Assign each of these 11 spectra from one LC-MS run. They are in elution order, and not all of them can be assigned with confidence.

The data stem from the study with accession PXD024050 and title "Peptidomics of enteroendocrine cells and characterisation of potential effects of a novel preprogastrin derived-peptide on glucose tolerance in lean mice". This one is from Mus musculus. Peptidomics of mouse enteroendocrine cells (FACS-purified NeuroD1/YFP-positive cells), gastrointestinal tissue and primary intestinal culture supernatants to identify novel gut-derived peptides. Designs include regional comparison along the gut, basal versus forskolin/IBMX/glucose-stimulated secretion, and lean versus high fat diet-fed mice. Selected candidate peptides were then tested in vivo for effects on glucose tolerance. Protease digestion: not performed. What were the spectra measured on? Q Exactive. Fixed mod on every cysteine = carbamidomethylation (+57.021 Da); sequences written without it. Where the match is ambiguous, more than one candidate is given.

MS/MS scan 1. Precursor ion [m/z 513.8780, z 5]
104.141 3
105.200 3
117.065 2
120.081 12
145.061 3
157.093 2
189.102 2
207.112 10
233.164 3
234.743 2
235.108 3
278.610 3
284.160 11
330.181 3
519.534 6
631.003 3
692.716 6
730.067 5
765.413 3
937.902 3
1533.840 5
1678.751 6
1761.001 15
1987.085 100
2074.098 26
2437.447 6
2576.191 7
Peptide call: GSSFLSPEHQKAQQRKESKKPPA
Match confidence: toss-up
Labelled peaks: 284.160 -> y3, 1761.001 -> y15, 1987.085 -> y17, 2074.098 -> y18, 145.061 -> b2, 117.065 -> a2, 207.112 -> internal-SF-CO, 235.108 -> internal-SF, 120.081 -> imm F

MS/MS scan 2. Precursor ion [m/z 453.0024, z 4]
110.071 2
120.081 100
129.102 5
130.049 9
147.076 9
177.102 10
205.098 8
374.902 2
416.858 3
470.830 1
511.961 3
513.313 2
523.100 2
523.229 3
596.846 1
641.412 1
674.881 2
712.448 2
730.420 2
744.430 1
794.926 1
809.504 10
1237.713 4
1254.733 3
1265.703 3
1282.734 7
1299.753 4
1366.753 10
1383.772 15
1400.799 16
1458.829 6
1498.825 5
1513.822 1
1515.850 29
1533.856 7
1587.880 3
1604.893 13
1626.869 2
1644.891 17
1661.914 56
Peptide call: FGGFTGARKSARKLANQ
Match confidence: very likely
Monoisotopic mass: 1807.9805 Da
Explained intensity: 70%
Cleavages seen: 5 of 16
Labelled peaks: 147.076 -> y1, 1299.753 -> y12, 1400.799 -> y13, 1604.893 -> y15, 1661.914 -> y16, 205.098 -> b2, 130.049 -> y1-NH3, 1282.734 -> y12-NH3, 1383.772 -> y13-NH3, 1587.880 -> y15-NH3, 730.420 -> b14-H2O²⁺, 1644.891 -> b16-H2O, 177.102 -> a2, 120.081 -> imm F

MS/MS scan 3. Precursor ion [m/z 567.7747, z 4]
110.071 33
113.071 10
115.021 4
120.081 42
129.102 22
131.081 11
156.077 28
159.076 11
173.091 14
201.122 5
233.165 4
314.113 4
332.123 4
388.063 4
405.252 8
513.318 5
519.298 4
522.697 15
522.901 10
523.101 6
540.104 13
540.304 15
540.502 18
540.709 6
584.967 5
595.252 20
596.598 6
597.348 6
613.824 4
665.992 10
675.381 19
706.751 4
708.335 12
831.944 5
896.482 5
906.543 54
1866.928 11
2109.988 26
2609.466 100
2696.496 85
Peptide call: GTNEDLEQRQFNKLGSASHH
Match confidence: very likely
Monoisotopic mass: 2267.0679 Da
Explained intensity: 30%
Cleavages seen: 6 of 19
Labelled peaks: 156.077 -> y1, 595.252 -> y6, 708.335 -> y7, 1866.928 -> y16, 665.992 -> y17³⁺, 2109.988 -> y18, 159.076 -> b2, 131.081 -> a2, 110.071 -> imm H, 120.081 -> imm F

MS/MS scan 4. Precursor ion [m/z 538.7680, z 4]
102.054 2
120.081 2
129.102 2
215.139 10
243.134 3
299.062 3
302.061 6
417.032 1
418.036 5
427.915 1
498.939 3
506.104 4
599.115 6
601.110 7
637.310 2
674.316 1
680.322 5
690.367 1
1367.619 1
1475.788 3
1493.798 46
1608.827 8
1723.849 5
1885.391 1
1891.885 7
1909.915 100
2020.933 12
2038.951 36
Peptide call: LEGEDDPDRSMKLSFRTR
Match confidence: very likely
Monoisotopic mass: 2151.0379 Da
Explained intensity: 85%
Cleavages seen: 6 of 17
Labelled peaks: 427.915 -> y10³⁺, 1493.798 -> y12, 1608.827 -> y13, 1723.849 -> y14, 1909.915 -> y16, 637.310 -> y16³⁺, 2038.951 -> y17, 680.322 -> y17³⁺, 243.134 -> b2, 690.367 -> y11-NH3²⁺, 1475.788 -> y12-H2O, 1891.885 -> y16-H2O, 2020.933 -> y17-H2O, 215.139 -> a2, 102.054 -> imm E, 120.081 -> imm F

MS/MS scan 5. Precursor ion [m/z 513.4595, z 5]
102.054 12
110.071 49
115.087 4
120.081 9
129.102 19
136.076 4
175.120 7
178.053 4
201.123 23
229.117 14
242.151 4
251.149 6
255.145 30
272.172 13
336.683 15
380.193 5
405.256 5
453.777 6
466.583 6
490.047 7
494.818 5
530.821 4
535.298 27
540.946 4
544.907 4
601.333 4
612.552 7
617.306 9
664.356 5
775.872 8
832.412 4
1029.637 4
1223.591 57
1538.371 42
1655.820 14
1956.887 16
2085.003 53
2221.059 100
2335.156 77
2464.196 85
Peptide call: VELHKDGEEEARQVAAEHGFGVR
Match confidence: very likely
Monoisotopic mass: 2562.2575 Da
Explained intensity: 63%
Cleavages seen: 10 of 22
Labelled peaks: 175.120 -> y1, 535.298 -> y5, 336.683 -> y6²⁺, 466.583 -> y13³⁺, 1655.820 -> y15, 1956.887 -> y18, 2085.003 -> y19, 2335.156 -> y21, 2464.196 -> y22, 229.117 -> b2, 540.946 -> b14³⁺, 1223.591 -> y22-H2O²⁺, 201.123 -> a2, 242.151 -> internal-VAA, 251.149 -> internal-LH, 380.193 -> internal-ELH, 102.054 -> imm E, 110.071 -> imm H, 120.081 -> imm F

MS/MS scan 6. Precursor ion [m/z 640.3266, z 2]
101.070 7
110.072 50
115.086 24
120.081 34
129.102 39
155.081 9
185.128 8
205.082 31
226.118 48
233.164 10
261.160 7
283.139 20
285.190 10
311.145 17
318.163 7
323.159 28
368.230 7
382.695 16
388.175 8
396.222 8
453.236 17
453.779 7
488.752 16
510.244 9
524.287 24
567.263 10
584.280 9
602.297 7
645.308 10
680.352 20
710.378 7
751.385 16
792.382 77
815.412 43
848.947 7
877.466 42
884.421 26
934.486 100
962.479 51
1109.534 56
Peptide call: LGPQGPQHFIAD
Match confidence: near certain
Monoisotopic mass: 1278.6357 Da
Explained intensity: 50%
Cleavages seen: 5 of 11
Labelled peaks: 205.082 -> y2, 318.163 -> y3, 884.421 -> y8, 1109.534 -> y10, 396.222 -> b4, 815.412 -> b8, 962.479 -> b9, 584.280 -> y5-H2O, 368.230 -> a4, 934.486 -> a9, 283.139 -> internal-GPQ, 510.244 -> internal-PQHF, 645.308 -> internal-PQGPQH, 101.070 -> imm Q, 110.072 -> imm H, 120.081 -> imm F

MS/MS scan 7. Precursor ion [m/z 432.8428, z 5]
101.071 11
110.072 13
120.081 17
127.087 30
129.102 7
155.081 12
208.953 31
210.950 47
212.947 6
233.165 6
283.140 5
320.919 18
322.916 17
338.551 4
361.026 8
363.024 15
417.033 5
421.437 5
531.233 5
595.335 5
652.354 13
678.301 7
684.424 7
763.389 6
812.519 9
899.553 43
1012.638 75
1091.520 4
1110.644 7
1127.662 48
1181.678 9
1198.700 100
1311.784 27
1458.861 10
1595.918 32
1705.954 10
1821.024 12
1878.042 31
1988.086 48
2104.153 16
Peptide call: GPQGPQHFIADLSKKQRPR
Match confidence: near certain
Monoisotopic mass: 2159.1712 Da
Explained intensity: 72%
Cleavages seen: 13 of 18
Labelled peaks: 684.424 -> y5, 812.519 -> y6, 899.553 -> y7, 1012.638 -> y8, 1127.662 -> y9, 1198.700 -> y10, 1311.784 -> y11, 1458.861 -> y12, 1595.918 -> y13, 1821.024 -> y15, 1878.042 -> y16, 421.437 -> y18⁵⁺, 155.081 -> b2, 283.140 -> b3, 1110.644 -> y9-NH3, 1181.678 -> y10-NH3, 1705.954 -> y14-H2O, 1988.086 -> y17-H2O, 127.087 -> a2, 101.071 -> imm Q, 110.072 -> imm H, 120.081 -> imm F

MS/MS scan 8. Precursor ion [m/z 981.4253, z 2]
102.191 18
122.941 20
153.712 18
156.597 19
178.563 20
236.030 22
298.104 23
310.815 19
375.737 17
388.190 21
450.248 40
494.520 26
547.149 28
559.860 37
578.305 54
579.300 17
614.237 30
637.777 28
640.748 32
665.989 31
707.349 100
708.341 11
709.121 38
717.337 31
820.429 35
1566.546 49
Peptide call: (pyro)-QDASSGPGTNEDLEQRQF
Match confidence: very likely
Monoisotopic mass: 1960.8399 Da
Explained intensity: 36%
Cleavages seen: 6 of 17
Labelled peaks: 450.248 -> y3, 578.305 -> y4, 707.349 -> y5, 820.429 -> y6, 717.337 -> y12²⁺, 298.104 -> b3

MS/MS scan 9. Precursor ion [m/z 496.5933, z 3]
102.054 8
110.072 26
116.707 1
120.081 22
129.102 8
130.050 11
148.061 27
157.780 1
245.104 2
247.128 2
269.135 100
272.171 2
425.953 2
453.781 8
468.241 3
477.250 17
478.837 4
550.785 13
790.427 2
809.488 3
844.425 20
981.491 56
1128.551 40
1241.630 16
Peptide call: ERPVFTNHFLVE
Match confidence: very likely
Monoisotopic mass: 1486.7569 Da
Explained intensity: 58%
Cleavages seen: 5 of 11
Labelled peaks: 148.061 -> y1, 247.128 -> y2, 844.425 -> b7, 981.491 -> b8, 1128.551 -> b9, 1241.630 -> b10, 130.050 -> y1-H2O, 102.054 -> a1, 110.072 -> imm H, 120.081 -> imm F

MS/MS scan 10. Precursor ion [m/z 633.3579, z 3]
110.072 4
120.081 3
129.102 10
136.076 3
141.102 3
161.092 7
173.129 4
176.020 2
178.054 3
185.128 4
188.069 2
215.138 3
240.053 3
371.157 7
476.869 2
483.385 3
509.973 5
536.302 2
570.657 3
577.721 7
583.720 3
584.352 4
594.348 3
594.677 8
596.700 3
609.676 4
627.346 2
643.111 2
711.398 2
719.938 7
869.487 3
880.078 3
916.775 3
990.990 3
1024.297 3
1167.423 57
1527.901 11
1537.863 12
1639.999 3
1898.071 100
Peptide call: APSDPRLRQFLQKSLAA
Match confidence: toss-up
Labelled peaks: 161.092 -> y2, 1527.901 -> y13, 609.676 -> y16³⁺, 371.157 -> b4, 1537.863 -> b13, 869.487 -> b15²⁺, 141.102 -> a2, 627.346 -> p-H2O³⁺, 1898.071 -> p, 120.081 -> imm F

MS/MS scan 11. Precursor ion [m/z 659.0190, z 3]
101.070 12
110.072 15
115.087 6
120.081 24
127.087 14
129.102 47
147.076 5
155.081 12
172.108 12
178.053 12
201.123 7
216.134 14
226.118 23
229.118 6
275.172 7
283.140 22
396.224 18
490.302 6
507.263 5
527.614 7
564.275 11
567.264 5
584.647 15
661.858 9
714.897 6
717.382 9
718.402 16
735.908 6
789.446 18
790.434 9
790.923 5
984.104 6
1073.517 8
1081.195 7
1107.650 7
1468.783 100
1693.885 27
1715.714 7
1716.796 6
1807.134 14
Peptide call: (pyro)-QLGPQGPQHFIADLSKKQ
Match confidence: near certain
Monoisotopic mass: 1974.0323 Da
Explained intensity: 66%
Cleavages seen: 9 of 17
Labelled peaks: 147.076 -> y1, 275.172 -> y2, 490.302 -> y4, 718.402 -> y6, 789.446 -> y7, 1468.783 -> y13, 1693.885 -> y15, 507.263 -> b5, 564.275 -> b6, 1073.517 -> b10, 127.087 -> internal-GP-CO, 155.081 -> internal-GP, 201.123 -> internal-LS, 216.134 -> internal-SK, 226.118 -> internal-PQ, 229.118 -> internal-DL, 283.140 -> internal-GPQ, 396.224 -> internal-LGPQ, 101.070 -> imm Q, 110.072 -> imm H, 120.081 -> imm F